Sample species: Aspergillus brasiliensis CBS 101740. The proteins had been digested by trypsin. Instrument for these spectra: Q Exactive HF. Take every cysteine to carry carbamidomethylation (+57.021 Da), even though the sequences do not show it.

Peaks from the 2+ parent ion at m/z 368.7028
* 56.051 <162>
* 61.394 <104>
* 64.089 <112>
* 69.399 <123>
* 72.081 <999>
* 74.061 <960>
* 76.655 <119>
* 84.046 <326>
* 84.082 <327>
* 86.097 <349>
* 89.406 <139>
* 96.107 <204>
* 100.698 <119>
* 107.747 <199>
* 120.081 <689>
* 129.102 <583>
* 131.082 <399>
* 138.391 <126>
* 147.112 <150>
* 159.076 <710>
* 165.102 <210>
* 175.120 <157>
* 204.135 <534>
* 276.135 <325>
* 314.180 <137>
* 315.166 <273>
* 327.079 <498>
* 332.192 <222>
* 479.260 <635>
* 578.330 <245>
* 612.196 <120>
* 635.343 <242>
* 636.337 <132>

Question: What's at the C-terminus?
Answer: K (lysine).

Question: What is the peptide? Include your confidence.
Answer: TGVFQGK
Confidence: 99%

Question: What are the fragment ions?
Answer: 72.081: immonium V, 74.061: a1, 84.046: immonium Q-NH3, 84.082: immonium K-NH3, 120.081: immonium F, 129.102: y1-H2O, 131.082: a2, 147.112: y1, 159.076: b2, 204.135: y2, 276.135: int FQ, 314.180: y3-H2O, 315.166: y3-NH3, 332.192: y3, 479.260: y4, 578.330: y5, 635.343: y6